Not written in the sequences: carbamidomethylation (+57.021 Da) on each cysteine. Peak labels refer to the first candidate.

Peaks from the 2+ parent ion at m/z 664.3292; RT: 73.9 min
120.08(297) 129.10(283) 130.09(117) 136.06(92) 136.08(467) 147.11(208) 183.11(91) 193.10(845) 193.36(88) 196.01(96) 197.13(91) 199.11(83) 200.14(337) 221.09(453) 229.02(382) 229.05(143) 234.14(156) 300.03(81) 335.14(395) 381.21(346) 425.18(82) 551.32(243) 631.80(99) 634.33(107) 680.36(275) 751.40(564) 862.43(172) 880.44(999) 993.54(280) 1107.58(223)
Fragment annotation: y8 at 880.44 | a2 at 193.10 | y7 at 751.40 | imm(Y) at 136.08 | b2 at 221.09 | b3 at 335.14 | y3 at 381.21 | imm(F) at 120.08 | y1-H2O at 129.10 | y9 at 993.54 | y6 at 680.36 | y5 at 551.32 | y10 at 1107.58 | y1 at 147.11 | y8-H2O at 862.43 | y2 at 234.14 | y1-NH3 at 130.09
Top hit: GYNIEAEGLFSK
Probability correct: 0.99
Modifications: none; Chemical formula: C60H90N14O20; Precursor error: -1.3 ppm; Cleavages seen: 9 of 11; Residues whose order the peaks leave open: G1-Y2, G8-L9

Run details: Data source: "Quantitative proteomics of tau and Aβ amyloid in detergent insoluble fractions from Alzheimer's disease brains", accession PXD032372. Source organism: Homo sapiens. Recorded for this sample: material: frontal cortex; clinical group: Alzheimer's disease. enzyme=trypsin. Fragment spectra were generated by HCD and measured on Orbitrap Eclipse.